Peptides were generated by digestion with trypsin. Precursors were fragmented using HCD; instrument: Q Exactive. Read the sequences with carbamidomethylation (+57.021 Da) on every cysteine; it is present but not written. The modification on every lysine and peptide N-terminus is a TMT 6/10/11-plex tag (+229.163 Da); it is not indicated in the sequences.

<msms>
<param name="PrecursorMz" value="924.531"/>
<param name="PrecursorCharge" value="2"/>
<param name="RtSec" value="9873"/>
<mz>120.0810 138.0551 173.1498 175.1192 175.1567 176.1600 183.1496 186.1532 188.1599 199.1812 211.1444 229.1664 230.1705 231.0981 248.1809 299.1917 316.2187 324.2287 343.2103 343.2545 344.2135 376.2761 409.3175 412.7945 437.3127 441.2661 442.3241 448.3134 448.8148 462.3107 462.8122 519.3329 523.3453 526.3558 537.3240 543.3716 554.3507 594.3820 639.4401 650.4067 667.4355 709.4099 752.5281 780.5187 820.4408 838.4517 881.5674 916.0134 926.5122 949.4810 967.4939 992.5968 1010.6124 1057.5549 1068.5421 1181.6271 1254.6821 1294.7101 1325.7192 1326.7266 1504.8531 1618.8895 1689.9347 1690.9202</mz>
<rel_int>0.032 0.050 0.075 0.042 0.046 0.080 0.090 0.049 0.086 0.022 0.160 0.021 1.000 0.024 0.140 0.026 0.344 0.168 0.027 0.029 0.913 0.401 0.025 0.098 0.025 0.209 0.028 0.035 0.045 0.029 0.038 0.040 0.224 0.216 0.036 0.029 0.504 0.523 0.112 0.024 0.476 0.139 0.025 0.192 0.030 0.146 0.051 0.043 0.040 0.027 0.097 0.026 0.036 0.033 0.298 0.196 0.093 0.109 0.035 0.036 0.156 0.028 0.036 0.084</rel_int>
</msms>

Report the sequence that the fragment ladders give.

The precursor is at m/z 924.531, its charge is 2+, and its neutral mass is 1847.047 Da.

We read the y series from the C-terminus, starting from water plus a proton (19.018):
y1 376.2761: +357.2583 = K(+229.16)
y2 523.3453: +147.0692 = F
y3 594.3820: +71.0367 = A
y4 709.4099: +115.0279 = D
y5 838.4517: +129.0418 = E
y6 967.4939: +129.0422 = E
y7 1068.5421: +101.0482 = T
y8 1181.6271: +113.0850 = L/I
y9 1294.7101: +113.0830 = L/I
y11 1504.8531: +210.1430 = a gap consistent with L/I + P
End of the y ladder to MH+: 343.20 = N with the terminal +229.16

Reading the b ions from the N-terminus, with a proton (1.007) as the start:
b1 344.2135: +343.2062 = N with the terminal +229.16
b2 441.2661: +97.0526 = P
b3 554.3507: +113.0846 = L/I
b4 667.4355: +113.0848 = L/I
b5 780.5187: +113.0832 = L/I
b6 881.5674: +101.0487 = T
b7 1010.6124: +129.0450 = E
b9 1254.6821: +244.0697 = a gap consistent with D + E, or M(+15.99) + P
b10 1325.7192: +71.0371 = A
What is left from the last b ion to MH+ less water: 504.32 = a gap consistent with F + K(+229.16)

Record: peptide NPLLITEEDAFK, matched; mass 1847.045 Da, calculated. The steps do not tell L from I, so the letters chosen there are not shown by the ladders.

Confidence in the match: almost certain
Interpreted peaks: Imm-F = 120.0810 | internal-PL-CO = 183.1496 | internal-PL = 211.1444 | cleaved tag = 230.1705 | internal-TE = 231.0981 | a1 = 316.2187 | internal-PLL = 324.2287 | b1 = 344.2135 | y1 = 376.2761 | internal-PLLI = 437.3127 | b2 = 441.2661 | y2 = 523.3453 | a3 = 526.3558 | b3-NH3 = 537.3240 | b3 = 554.3507 | y3 = 594.3820 | a4 = 639.4401 | b4-NH3 = 650.4067 | b4 = 667.4355 | y4 = 709.4099 | a5 = 752.5281 | b5 = 780.5187 | y5-H2O = 820.4408 | y5 = 838.4517 | b6 = 881.5674 | precursor-NH3^2 = 916.0134 | y6-H2O = 949.4810 | y6 = 967.4939 | b7-H2O = 992.5968 | b7 = 1010.6124 | y7 = 1068.5421 | y8 = 1181.6271 | b9 = 1254.6821 | y9 = 1294.7101 | b10 = 1325.7192 | b10 13C = 1326.7266 | y11 = 1504.8531